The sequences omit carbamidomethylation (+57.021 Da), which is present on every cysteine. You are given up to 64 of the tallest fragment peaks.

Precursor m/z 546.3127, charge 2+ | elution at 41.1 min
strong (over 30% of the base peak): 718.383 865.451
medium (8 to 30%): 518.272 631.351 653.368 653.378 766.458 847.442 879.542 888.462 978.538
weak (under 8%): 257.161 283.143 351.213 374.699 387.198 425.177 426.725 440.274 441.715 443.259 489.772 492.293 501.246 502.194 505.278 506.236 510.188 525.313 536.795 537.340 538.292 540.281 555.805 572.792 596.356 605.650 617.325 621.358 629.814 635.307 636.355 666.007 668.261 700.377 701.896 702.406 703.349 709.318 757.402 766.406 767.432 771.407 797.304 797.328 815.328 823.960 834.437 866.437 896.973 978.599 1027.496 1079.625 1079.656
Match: ILFSINSAAR [confident]
PTMs: none
Elemental formula: C49H82N14O14
Theoretical neutral mass: 1090.6135 Da
Error: -2.4 ppm
Explained intensity: 48%
Bonds covered: 5 of 9
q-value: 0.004
Neutral mass: 1090.611 Da
Identified fragments:
387.198 → y4-NH3
489.772 → y9 2+
501.246 → y5-NH3
518.272 → y5
631.351 → y6
700.377 → y7-H2O
718.383 → y7
847.442 → y8-H2O
865.451 → y8
978.538 → y9

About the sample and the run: Source organism: Chryseobacterium nematophagum. Sample conditions: material: culture supernatant (secreted proteins); genotype: wild type; time: overnight culture; extract: TCA precipitation. Protein digestion was performed with trypsin. Instrument used: timsTOF HT.